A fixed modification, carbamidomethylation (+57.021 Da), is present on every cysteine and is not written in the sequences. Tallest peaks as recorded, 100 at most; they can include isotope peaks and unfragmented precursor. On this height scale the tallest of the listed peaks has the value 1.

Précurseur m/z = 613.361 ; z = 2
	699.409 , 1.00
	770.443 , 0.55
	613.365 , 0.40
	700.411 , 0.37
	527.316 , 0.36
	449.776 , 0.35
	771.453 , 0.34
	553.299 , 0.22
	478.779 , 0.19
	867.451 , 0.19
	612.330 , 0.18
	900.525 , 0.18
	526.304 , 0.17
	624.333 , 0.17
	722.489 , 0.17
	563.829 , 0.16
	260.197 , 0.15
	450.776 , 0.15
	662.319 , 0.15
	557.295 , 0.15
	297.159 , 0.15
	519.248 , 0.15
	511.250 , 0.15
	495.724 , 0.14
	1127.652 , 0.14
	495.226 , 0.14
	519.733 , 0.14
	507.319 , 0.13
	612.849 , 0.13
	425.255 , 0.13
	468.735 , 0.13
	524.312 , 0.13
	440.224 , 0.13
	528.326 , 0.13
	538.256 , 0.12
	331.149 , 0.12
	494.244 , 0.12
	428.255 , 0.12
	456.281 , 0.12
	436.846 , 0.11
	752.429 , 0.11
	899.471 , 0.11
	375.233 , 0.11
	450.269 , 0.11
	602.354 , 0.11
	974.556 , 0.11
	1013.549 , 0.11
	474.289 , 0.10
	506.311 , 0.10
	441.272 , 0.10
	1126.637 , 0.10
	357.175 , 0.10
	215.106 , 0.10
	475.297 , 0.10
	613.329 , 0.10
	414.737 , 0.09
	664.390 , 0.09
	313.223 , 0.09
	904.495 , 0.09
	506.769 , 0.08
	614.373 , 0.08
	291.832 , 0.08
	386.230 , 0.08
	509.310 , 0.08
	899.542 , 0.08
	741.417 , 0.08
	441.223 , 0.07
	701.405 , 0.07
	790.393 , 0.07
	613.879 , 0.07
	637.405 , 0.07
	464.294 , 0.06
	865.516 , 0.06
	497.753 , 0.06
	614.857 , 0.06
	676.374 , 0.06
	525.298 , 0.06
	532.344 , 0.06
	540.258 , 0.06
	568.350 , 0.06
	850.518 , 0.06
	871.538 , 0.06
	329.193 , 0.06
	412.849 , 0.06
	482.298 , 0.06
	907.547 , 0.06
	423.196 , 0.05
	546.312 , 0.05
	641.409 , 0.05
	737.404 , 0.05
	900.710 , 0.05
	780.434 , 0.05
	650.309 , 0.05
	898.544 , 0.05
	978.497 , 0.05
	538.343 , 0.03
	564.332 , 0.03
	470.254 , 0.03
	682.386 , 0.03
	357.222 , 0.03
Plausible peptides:
1) VDIKAPQVDIK: 99%
Formula: C55H96N14O17 | Theoretical neutral mass: 1224.7078 Da | Bonds covered: 8 of 10 | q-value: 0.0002 | From protein: PDZ domain-containing protein (JEQ12_008109, A0A835ZS56) | Taxon: Ovis aries | Precursor neutral mass: 1224.707 Da
Fragment matches:
215.106 → b2
260.197 → y2
313.223 → int. IKA
425.255 → int. KAPQ
428.255 → int. DIKA
449.776 → y8 2+
456.281 → b4
474.289 → y4
506.311 → y9 2+
509.310 → b5-H2O
527.316 → b5
553.299 → int. PQVDI
563.829 → y10 2+
564.332 → y10 2+ isotope
602.354 → y5
613.365 → p 2+
682.386 → y6-NH3
699.409 → y6
700.411 → y6 isotope
752.429 → b7
770.443 → y7
771.453 → y7 isotope
898.544 → y8
1126.637 → y10

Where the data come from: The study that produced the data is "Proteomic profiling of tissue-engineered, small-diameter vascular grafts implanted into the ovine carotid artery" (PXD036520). Species sampled: Ovis aries. Digestion of the proteins employed trypsin. The peptides were measured on timsTOF Pro.